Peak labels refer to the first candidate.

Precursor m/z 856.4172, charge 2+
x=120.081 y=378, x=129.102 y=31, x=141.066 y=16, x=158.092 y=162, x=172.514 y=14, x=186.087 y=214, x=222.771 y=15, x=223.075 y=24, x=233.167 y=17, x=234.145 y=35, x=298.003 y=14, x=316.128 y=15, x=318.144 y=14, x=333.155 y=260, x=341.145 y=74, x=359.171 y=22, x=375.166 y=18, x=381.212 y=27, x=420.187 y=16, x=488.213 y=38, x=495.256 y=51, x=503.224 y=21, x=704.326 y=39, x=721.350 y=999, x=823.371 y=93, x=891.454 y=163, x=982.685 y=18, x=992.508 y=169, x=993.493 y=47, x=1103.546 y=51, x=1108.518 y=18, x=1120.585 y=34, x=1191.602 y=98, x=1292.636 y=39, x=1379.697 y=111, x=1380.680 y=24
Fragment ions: 234.15 (y2), 381.21 (y3), 495.26 (y4), 721.35 (y6), 891.45 (y8), 992.51 (y9), 1191.60 (y11), 1292.64 (y12), 1379.70 (y13), 186.09 (b2), 333.16 (b3), 420.19 (b4), 129.10 (y1-H2O), 704.33 (y6-NH3), 1103.55 (y10-NH3), 316.13 (b3-NH3), 503.22 (b5-H2O), 158.09 (a2), 341.15 (int. PEN), 488.21 (int. PENF), 120.08 (immonium F)
Suggested sequence: NAFSTAQTGIPENFSK [firm, 99%]
Mods: none; Precursor error: -0.9 ppm; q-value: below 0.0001; From protein: Beta propeller domain containing protein (NVIE_002220, A0A060HML7)

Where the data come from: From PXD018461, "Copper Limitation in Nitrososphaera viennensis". Sample from Nitrososphaera viennensis EN76. Sample conditions: strain: EN76; material: cells; treatment: copper limitation (TETA chelator); time: 13 days; extract: TRIzol protein extract. Protein cleavage by trypsin. The instrument used was Q Exactive Plus. Fragments with a clear isotope pattern were recalculated as singly charged ions.